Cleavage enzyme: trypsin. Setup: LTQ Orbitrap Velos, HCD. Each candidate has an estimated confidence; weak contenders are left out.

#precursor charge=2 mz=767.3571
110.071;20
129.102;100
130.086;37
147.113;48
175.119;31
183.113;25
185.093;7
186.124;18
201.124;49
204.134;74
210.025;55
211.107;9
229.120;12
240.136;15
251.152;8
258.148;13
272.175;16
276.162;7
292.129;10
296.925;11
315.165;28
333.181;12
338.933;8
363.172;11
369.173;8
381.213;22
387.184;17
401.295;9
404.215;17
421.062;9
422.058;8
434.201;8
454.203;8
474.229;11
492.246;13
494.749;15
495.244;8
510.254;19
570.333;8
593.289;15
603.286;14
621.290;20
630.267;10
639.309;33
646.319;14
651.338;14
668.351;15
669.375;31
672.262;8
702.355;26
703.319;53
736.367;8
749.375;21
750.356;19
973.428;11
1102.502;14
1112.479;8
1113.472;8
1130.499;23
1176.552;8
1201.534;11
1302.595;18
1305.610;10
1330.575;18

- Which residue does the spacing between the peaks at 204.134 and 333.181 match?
  The separation is 129.047, consistent with glutamate (E) at residue mass 129.043.

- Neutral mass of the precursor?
  1532.700 Da. Working: subtract the proton mass 1.00728 from the m/z, then multiply by 2.

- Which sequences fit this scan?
  EVEQERETEAEGK, high

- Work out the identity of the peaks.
  129.102 y(1)-18; 204.134 y(2); 201.124 a(2); 147.113 y(1); 130.086 y(1)-17; 315.165 y(3)-18; 1130.499 b(9); 186.124 y(2)-18; 1330.575 b(11); 387.184 y(4)-17; 404.215 y(4); 1102.502 a(9); 229.120 b(2); 333.181 y(3); 1201.534 b(10); 1305.610 y(11); 211.107 b(2)-18; 1176.552 y(10); 1113.472 b(9)-17; 1112.479 b(9)-18